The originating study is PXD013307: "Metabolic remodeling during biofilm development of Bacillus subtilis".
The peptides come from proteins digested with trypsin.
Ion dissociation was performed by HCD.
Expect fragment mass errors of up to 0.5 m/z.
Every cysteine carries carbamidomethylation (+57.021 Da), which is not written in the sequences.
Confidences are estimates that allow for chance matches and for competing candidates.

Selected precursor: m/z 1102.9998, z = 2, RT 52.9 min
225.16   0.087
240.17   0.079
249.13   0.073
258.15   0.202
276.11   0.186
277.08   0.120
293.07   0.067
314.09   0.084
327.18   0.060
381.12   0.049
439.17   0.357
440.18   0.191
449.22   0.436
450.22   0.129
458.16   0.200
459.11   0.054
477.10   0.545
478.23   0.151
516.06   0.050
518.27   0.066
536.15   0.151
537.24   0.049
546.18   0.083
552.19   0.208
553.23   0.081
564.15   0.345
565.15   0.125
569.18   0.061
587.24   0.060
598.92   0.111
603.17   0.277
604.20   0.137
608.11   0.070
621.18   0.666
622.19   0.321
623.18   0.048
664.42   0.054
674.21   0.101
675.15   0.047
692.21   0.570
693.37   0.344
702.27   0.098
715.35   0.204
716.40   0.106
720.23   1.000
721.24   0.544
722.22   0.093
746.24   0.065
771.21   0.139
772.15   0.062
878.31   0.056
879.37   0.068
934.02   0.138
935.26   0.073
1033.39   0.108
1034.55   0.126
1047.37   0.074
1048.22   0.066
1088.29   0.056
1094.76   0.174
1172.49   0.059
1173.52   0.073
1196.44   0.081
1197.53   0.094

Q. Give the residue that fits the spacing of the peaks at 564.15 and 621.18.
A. The spacing of 57.03 matches glycine (G), whose residue mass is 57.02.

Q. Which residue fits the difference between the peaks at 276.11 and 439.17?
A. Observed 163.06, residue mass 163.06, matched to tyrosine (Y).

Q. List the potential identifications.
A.
1. (pyro)-QLDHSGVPTDYMYYLYEK (firm, 99%)

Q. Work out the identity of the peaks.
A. 720.23 = b7+; 621.18 = b6+; 692.21 = a7+; 477.10 = b4+; 721.24 = b7+ 13C; 449.22 = a4+; 439.17 = y3+; 564.15 = b5+; 622.19 = b6+ 13C; 603.17 = b6-H2O+; 552.19 = y4+; 715.35 = y5+; 258.15 = y2-H2O+; 276.11 = y2+; 536.15 = a5+; 478.23 = b4+ 13C; 565.15 = b5+ 13C; 598.92 = b11++; 1033.39 = b10+; 716.40 = y5+ 13C; 702.27 = b7-H2O+; 225.16 = b2+; 546.18 = b5-H2O+; 553.23 = y4+ 13C; 1196.44 = b11+; 1047.37 = y17++; 1172.49 = y8+; 878.31 = y6+